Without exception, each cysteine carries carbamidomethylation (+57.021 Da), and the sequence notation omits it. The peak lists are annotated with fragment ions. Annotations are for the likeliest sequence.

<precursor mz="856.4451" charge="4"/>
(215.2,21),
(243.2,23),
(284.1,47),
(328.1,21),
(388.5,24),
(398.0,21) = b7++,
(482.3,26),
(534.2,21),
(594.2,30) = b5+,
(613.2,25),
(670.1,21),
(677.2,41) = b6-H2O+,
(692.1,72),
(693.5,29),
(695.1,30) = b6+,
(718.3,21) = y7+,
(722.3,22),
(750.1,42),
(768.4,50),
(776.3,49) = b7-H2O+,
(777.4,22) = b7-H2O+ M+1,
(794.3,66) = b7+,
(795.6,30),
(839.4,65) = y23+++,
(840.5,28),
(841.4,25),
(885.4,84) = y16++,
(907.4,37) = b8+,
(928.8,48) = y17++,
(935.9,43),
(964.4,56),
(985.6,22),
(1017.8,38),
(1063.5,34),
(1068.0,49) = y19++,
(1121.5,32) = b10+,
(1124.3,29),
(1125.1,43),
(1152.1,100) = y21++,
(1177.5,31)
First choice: NHQDVTVIVDPADYSPVLNQIKEEGSVSLQK
ID confidence: probable
PTMs: none | Formula: C149H240N40O52 | Calculated mass: 3421.7365 Da | Matched intensity: 46% | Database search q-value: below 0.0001 | Source protein: Bifunctional purine biosynthesis protein PurH (purH, P12048) | Location: 138-168 | Species: Bacillus subtilis

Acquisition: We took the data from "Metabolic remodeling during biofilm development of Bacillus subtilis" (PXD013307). Sample organism: Bacillus subtilis subsp. subtilis NCIB 3610 = ATCC 6051 = DSM 10. Conditions of this sample: strain: NCIB 3610; material: pellicle biofilm cells; time: 32 h. The peptides come from proteins digested with trypsin. MS2 fragmentation method: HCD. MS2 resolution: low (0.5 m/z tolerance).